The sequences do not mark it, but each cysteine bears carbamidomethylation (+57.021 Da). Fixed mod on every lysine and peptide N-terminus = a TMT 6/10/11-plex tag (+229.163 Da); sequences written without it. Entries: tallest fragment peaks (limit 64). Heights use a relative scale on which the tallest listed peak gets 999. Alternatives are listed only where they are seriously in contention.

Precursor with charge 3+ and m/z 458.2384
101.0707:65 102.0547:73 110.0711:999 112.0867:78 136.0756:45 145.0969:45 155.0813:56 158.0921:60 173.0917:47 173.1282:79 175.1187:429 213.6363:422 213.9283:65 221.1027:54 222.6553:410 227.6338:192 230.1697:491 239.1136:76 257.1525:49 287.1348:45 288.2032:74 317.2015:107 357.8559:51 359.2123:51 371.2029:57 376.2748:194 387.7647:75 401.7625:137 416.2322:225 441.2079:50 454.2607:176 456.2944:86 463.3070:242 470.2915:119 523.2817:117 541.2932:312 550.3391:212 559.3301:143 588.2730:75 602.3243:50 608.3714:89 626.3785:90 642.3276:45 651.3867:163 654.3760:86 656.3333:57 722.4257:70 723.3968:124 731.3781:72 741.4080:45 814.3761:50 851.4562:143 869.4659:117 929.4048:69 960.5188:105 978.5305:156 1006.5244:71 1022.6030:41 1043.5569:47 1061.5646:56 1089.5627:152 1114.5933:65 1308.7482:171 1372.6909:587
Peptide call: EGPEGN[Deamidated]DIRR, 99%
Modifications: deamidation on N6 | Elemental formula: C53[13C]4H94N17[15N]O21 | Precursor error: -0.9 ppm | Explained intensity: 31% | Bonds covered: 6 of 9 | Species: Homo sapiens | Stretches of unproven order: P3-E4, G5-N6, I8-R9
What each peak is:
101.0707 65 n/a
102.0547 73 Imm-E
110.0711 999 n/a
112.0867 78 Imm-R-NH3
136.0756 45 n/a
145.0969 45 n/a
155.0813 56 n/a
158.0921 60 y1-NH3+
173.0917 47 n/a
173.1282 79 n/a
175.1187 429 y1+
213.6363 422 n/a
213.9283 65 n/a
221.1027 54 n/a
222.6553 410 y3++
227.6338 192 n/a
230.1697 491 whole tag
239.1136 76 n/a
257.1525 49 n/a
287.1348 45 n/a
288.2032 74 n/a
317.2015 107 n/a
357.8559 51 n/a
359.2123 51 b1+
371.2029 57 n/a
376.2748 194 n/a
387.7647 75 n/a
401.7625 137 n/a
416.2322 225 b2+
441.2079 50 n/a
454.2607 176 n/a
456.2944 86 n/a
463.3070 242 n/a
470.2915 119 n/a
523.2817 117 n/a
541.2932 312 n/a
550.3391 212 n/a
559.3301 143 y4+
588.2730 75 n/a
602.3243 50 n/a
608.3714 89 n/a
626.3785 90 n/a
642.3276 45 b4+
651.3867 163 n/a
654.3760 86 n/a
656.3333 57 n/a
722.4257 70 n/a
723.3968 124 n/a
731.3781 72 y6+
741.4080 45 n/a
814.3761 50 b6+
851.4562 143 n/a
869.4659 117 n/a
929.4048 69 b7+
960.5188 105 n/a
978.5305 156 n/a
1006.5244 71 n/a
1022.6030 41 n/a
1043.5569 47 n/a
1061.5646 56 n/a
1089.5627 152 n/a
1114.5933 65 n/a
1308.7482 171 n/a
1372.6909 587 parent+

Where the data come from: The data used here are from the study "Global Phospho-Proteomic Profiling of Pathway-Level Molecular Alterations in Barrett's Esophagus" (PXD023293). The biological source of the sample is Homo sapiens. Sample details: material: esophageal biopsy; multiplexed: Barrett's esophagus, paired adjacent normal and non-Barrett's control biopsies. The digesting enzyme was trypsin. Spectrometer: Q Exactive HF-X. Where isotope peaks gave a fragment's charge, it was converted to its singly charged m/z.